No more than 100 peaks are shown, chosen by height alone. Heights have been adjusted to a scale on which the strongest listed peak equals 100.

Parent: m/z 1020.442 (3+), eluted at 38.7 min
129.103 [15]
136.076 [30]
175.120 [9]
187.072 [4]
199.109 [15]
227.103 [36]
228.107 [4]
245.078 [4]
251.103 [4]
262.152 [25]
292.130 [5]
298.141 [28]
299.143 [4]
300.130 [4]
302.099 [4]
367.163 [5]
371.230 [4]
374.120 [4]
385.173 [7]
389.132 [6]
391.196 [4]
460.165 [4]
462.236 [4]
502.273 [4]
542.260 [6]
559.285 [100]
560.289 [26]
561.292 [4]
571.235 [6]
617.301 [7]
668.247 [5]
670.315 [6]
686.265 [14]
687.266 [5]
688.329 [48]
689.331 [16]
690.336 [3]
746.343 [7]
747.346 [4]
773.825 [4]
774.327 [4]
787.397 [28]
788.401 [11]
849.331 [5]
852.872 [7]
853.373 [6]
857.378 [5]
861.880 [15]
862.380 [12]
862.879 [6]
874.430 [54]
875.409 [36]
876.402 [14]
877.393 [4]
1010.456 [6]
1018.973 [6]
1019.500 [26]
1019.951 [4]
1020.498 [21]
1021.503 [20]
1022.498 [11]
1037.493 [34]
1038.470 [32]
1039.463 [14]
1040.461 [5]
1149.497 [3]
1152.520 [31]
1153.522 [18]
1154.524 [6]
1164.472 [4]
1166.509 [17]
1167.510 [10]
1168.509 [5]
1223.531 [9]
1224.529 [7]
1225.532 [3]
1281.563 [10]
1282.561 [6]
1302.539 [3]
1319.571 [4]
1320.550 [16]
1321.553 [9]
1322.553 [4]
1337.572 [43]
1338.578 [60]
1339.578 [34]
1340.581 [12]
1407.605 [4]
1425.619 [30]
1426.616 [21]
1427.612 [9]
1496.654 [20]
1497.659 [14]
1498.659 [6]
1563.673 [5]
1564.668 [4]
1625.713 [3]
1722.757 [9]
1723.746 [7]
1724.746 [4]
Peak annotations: 136.076 = imm Y; 175.120 = y(1); 187.072 = GE internal; 199.109 = PE-CO internal; 227.103 = PE internal; 228.107 = PE internal isotope; 245.078 = DE internal; 251.103 = YS internal; 262.152 = y(2); 292.130 = YQ internal; 298.141 = PEA internal; 299.143 = PEA internal isotope; 300.130 = QGN internal; 302.099 = GED internal; 371.230 = b(3); 374.120 = DEE internal; 385.173 = PEAS internal; 389.132 = SGED internal; 391.196 = y(3); 462.236 = y(4); 502.273 = b(4); 542.260 = y(5)-NH3; 559.285 = y(5); 560.289 = y(5) isotope; 561.292 = y(5) 2nd isotope; 571.235 = PEASGE internal; 617.301 = b(5); 670.315 = y(6)-H2O; 688.329 = y(6); 689.331 = y(6) isotope; 690.336 = y(6) 2nd isotope; 746.343 = b(6); 747.346 = b(6) isotope; 773.825 = b(13)-NH3++; 774.327 = b(13)-NH3++ isotope; 787.397 = y(7); 788.401 = y(7) isotope; 857.378 = b(7)-H2O; 861.880 = y(16)++; 862.380 = y(16)++ isotope; 862.879 = y(16)++ 2nd isotope; 874.430 = y(8); 1037.493 = y(9); 1152.520 = y(10); 1153.522 = y(10) isotope; 1154.524 = y(10) 2nd isotope; 1166.509 = b(9); 1167.510 = b(9) isotope; 1168.509 = b(9) 2nd isotope; 1223.531 = b(10); 1224.529 = b(10) isotope; 1225.532 = b(10) 2nd isotope; 1281.563 = y(11); 1282.561 = y(11) isotope; 1319.571 = b(11)-H2O; 1320.550 = b(11)-NH3; 1321.553 = b(11)-NH3 isotope; 1322.553 = b(11)-NH3 2nd isotope; 1337.572 = b(11); 1338.578 = y(12); 1339.578 = y(12) isotope; 1340.581 = y(12) 2nd isotope; 1407.605 = y(13)-H2O; 1425.619 = y(13); 1426.616 = y(13) isotope; 1427.612 = y(13) 2nd isotope; 1496.654 = y(14); 1497.659 = y(14) isotope; 1498.659 = y(14) 2nd isotope; 1563.673 = b(13); 1564.668 = b(13) isotope; 1722.757 = y(16); 1723.746 = y(16) isotope; 1724.746 = y(16) 2nd isotope
Assignment: KLEMDEEYQGNPEASGEDYSVEPAESR
ID confidence: almost certain, 99%
Chemical formula: C127H191N33O53S
Calculated monoisotopic mass: 3058.2986 Da
Cleavages seen: 21 of 26
Order not fixed by the main ion series: K1-E3, E7-Q9, P12-E13

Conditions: The sample was digested using trypsin. The spectra were recorded with HCD fragmentation.